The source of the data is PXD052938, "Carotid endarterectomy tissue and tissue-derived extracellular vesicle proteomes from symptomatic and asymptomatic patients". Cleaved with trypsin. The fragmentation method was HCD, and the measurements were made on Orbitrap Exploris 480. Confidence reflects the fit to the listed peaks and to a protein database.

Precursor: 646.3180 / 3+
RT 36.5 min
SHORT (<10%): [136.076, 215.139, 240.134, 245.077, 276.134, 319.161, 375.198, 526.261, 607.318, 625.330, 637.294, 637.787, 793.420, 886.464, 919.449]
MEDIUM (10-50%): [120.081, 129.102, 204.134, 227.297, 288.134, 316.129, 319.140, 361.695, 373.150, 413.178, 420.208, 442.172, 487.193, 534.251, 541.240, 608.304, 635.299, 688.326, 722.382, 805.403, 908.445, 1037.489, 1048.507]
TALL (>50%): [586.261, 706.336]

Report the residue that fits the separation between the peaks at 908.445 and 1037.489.
The two peaks differ by 129.044; this matches glutamate (E), residue mass 129.043.

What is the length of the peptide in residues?
Residues: 17.

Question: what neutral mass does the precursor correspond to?
In daltons, 1935.932, from (m/z − 1.00728) × 3.

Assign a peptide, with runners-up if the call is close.
QKPDGVFQEDAPVIHQE
Estimated confidence: near certain

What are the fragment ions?
120.081 b2-H2O++, 240.134 b2-NH3, 245.077 int. ED, 276.134 int. FQ, 361.695 y6++, 413.178 y3, 526.261 b5, 607.318 b6-H2O, 608.304 b6-NH3, 625.330 b6, 722.382 y6, 793.420 y7, 908.445 y8, 1037.489 y9

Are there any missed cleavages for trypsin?
Zero.

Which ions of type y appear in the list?
y3, y6, y7, y8 and y9.

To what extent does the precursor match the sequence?
Error -0.2 ppm vs. calculated m/z 646.3182.

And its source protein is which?
Complement C3 (C3, P01024), residues 1112 to 1128.